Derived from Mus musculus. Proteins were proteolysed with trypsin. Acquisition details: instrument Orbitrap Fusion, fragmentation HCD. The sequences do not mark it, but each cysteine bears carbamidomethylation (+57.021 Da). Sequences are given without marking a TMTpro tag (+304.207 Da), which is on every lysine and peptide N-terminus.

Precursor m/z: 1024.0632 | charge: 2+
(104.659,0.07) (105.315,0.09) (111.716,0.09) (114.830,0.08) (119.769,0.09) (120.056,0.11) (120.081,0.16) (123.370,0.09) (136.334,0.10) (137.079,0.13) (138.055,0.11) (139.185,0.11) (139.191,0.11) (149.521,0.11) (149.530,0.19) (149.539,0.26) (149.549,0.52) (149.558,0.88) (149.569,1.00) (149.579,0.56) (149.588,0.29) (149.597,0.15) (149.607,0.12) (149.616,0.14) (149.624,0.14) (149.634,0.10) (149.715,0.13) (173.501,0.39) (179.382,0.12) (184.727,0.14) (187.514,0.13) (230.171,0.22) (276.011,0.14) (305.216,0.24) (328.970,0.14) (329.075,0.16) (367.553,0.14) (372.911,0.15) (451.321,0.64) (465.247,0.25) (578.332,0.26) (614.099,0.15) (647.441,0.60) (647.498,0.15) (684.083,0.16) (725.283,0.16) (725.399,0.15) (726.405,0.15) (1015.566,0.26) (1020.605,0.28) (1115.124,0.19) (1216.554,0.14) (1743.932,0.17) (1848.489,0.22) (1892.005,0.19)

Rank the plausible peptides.
CLFASGSPFEPVK
Assignment confidence: 99%
Next best: none close

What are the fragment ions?
120.081: imm. F, 305.216: cleaved tag, 451.321: y1, 465.247: b1, 578.332: b2, 647.441: y3, 725.399: b3, 726.405: y11-H2O++, 1020.605: y6